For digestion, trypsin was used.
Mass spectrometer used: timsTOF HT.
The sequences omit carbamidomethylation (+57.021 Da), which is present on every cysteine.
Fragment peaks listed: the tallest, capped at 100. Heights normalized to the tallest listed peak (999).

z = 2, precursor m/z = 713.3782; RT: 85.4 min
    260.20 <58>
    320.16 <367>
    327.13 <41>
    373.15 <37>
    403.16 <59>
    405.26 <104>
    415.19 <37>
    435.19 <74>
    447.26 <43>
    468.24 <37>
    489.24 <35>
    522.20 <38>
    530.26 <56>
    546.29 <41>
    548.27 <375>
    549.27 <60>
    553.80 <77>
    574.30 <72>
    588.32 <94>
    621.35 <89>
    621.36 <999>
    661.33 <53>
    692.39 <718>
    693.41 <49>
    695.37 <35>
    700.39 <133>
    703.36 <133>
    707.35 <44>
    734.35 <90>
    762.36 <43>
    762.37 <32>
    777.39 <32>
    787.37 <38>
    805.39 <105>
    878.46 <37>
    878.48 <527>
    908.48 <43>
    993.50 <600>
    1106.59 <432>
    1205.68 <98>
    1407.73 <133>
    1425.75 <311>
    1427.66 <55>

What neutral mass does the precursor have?
1424.742 Da, i.e. (m/z − 1.00728) × 2.

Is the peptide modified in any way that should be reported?
No.

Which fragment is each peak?
y2 at 260.20, y5 at 621.36, y6 at 692.39, y7 at 878.48, y8 at 993.50, y9 at 1106.59, y9(2+) at 553.80, b3 at 320.16, b5 at 548.27, b6 at 734.35, b7 at 805.39, b5-18 at 530.26, b7-18 at 787.37, a7 at 777.39, precursor at 1425.75, int DWA at 373.15

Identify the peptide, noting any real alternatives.
YGVLDWAPTYLK
Certainty: near certain

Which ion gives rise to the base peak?
It is y5 at m/z 621.36: the last 5 residues (PTYLK), charge 1+.

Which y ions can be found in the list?
y2, y5, y6, y7, y8 and y9.

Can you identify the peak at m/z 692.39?
The signal at m/z 692.39 is annotated y6: the last 6 residues (APTYLK), charge 1+.